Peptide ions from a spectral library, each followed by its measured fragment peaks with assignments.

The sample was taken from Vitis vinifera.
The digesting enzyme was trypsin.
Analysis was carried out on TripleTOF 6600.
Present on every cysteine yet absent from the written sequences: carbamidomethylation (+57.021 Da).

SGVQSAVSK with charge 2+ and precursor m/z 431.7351
<pre>
mz 619.343 abund 100 y6
mz 491.283 abund 56 y5
mz 244.128 abund 32 b3
mz 234.145 abund 26 y2
mz 602.311 abund 25 y6-NH3
mz 359.709 abund 23 y7(2+)
mz 602.327 abund 22
mz 216.134 abund 17 a3
mz 147.114 abund 14 y1
mz 601.327 abund 14 y6-H2O
mz 718.412 abund 14 y7
mz 310.172 abund 13 y6(2+)
mz 129.101 abund 12 y1-H2O
mz 145.063 abund 12 b2
mz 775.436 abund 9 y8
mz 333.215 abund 9 y3
mz 228.133 abund 9 internal VQ
mz 404.241 abund 8
mz 404.253 abund 8 y4
mz 372.187 abund 8 b4
mz 101.070 abund 8 Imm-Q
mz 422.733 abund 7 precursor-H2O(2+)
mz 199.108 abund 6
mz 117.066 abund 6 a2
mz 287.127 abund 6
mz 360.215 abund 5 y7(2+) iso1
mz 261.146 abund 5
mz 386.216 abund 5
mz 301.177 abund 5
mz 719.393 abund 4
mz 351.204 abund 4
mz 459.219 abund 4 b5
mz 758.404 abund 3 y8-NH3
mz 157.097 abund 3 internal GV
mz 388.220 abund 3 y8(2+)
mz 473.263 abund 3 y5-H2O
mz 776.430 abund 3 y8 iso1
mz 530.289 abund 3
mz 216.098 abund 3 internal QS
mz 584.268 abund 2
mz 611.324 abund 2 b7-H2O
mz 473.234 abund 2
mz 258.144 abund 2 internal SAV
mz 117.102 abund 2
mz 245.128 abund 2 b3 iso1
mz 341.179 abund 2
mz 368.190 abund 2
mz 130.086 abund 2 y1-NH3
mz 159.077 abund 2 internal SA
mz 354.167 abund 2
mz 368.197 abund 2
mz 369.186 abund 2
mz 611.297 abund 2
mz 629.323 abund 2 b7
mz 211.107 abund 1
mz 226.122 abund 1 b3-H2O
mz 456.204 abund 1
mz 456.210 abund 1
mz 495.215 abund 1
mz 512.386 abund 1
mz 597.376 abund 1
</pre>
Certainty: 0.99

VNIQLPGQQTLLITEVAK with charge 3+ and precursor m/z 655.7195
<pre>
mz 214.118 abund 100 b2
mz 773.462 abund 62
mz 773.480 abund 58 y7
mz 660.386 abund 49 y6
mz 699.407 abund 41 y13(2+)
mz 547.307 abund 39 y5
mz 660.408 abund 39
mz 987.611 abund 37 y9
mz 283.135 abund 36 internal PGQ
mz 568.339 abund 34 b5
mz 411.196 abund 30 internal PGQQ
mz 327.199 abund 30 b3
mz 886.555 abund 23 y8
mz 935.475 abund 20
mz 455.260 abund 20 b4
mz 242.152 abund 19 internal IQ
mz 129.100 abund 18 y1-H2O
mz 690.395 abund 17 y13-H2O(2+)
mz 551.321 abund 16 b5-NH3
mz 494.222 abund 16
mz 494.240 abund 16
mz 540.345 abund 15 a5
mz 101.071 abund 15 Imm-Q
mz 218.150 abund 14 y2
mz 197.126 abund 14 internal TL-H2O
mz 356.187 abund 14 internal NIQ
mz 570.345 abund 13
mz 773.563 abund 13
mz 215.136 abund 13 internal TL
mz 439.248 abund 13
mz 512.242 abund 12 internal PGQQT
mz 456.269 abund 11 b4 iso1
mz 699.891 abund 11
mz 568.389 abund 11
mz 625.321 abund 11 internal PGQQTL
mz 607.314 abund 11
mz 887.582 abund 11
mz 199.183 abund 10
mz 228.077 abund 10
mz 469.285 abund 10
mz 738.415 abund 10
mz 200.139 abund 10 y2-H2O
mz 886.594 abund 9
mz 756.449 abund 9 y7-NH3
mz 438.241 abund 9 b4-NH3
mz 282.181 abund 9
mz 469.262 abund 9
mz 186.040 abund 9
mz 317.214 abund 8 y3
mz 172.108 abund 8
mz 935.515 abund 8
mz 985.621 abund 8
mz 155.080 abund 8 internal PG
mz 200.130 abund 8
mz 231.094 abund 8 internal TE
mz 446.259 abund 8 y4
mz 851.496 abund 8
mz 523.327 abund 8
mz 446.249 abund 7
mz 984.606 abund 7
mz 255.147 abund 7
mz 396.222 abund 7 internal QLPG
mz 183.149 abund 7
mz 328.209 abund 6
</pre>
Certainty: 0.99

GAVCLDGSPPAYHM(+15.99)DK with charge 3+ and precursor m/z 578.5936
<pre>
mz 414.194 abund 100
mz 101.070 abund 90 a2
mz 487.720 abund 80 y8(2+)
mz 409.171 abund 75 y3
mz 409.185 abund 68
mz 974.449 abund 68 y8
mz 299.167 abund 58
mz 391.165 abund 55 y3-H2O
mz 299.177 abund 54
mz 487.741 abund 52
mz 244.093 abund 41
mz 246.147 abund 38
mz 877.387 abund 36 y7
mz 910.438 abund 36 y8-CH4SO
mz 143.118 abund 35
mz 391.177 abund 34
mz 617.660 abund 32
mz 910.457 abund 32
mz 171.114 abund 32
mz 166.082 abund 25
mz 166.089 abund 25
mz 274.122 abund 25
mz 546.215 abund 25
mz 753.830 abund 25 y13(2+)
mz 877.361 abund 25
mz 133.042 abund 19 Imm-C(cam)
mz 183.117 abund 19
mz 331.140 abund 19 internal AVC
mz 546.239 abund 19 y4
mz 709.293 abund 19 y5
mz 753.810 abund 19
mz 878.406 abund 19
mz 281.672 abund 14
mz 969.995 abund 14
mz 1118.663 abund 14
mz 129.074 abund 13
mz 136.077 abund 13 Imm-Y
mz 228.124 abund 13
mz 228.247 abund 13
mz 229.115 abund 13
mz 232.115 abund 13
mz 235.105 abund 13
mz 244.108 abund 13
mz 260.112 abund 13
mz 274.131 abund 13
mz 345.160 abund 13
mz 373.158 abund 13
mz 388.175 abund 13 b4
mz 391.145 abund 13
mz 392.143 abund 13 y3-NH3
mz 473.263 abund 13
mz 488.212 abund 13 internal VCLD
mz 502.878 abund 13 y13(3+)
mz 533.191 abund 13
mz 533.276 abund 13
mz 561.261 abund 13
mz 617.247 abund 13 y11(2+)
mz 673.814 abund 13 y12(2+)
mz 813.383 abund 13 y7-CH4SO
mz 877.431 abund 13
mz 910.413 abund 13
mz 974.624 abund 13
mz 1054.498 abund 13 y10-CH4SO
mz 1233.488 abund 13 y11
</pre>
Certainty: 0.99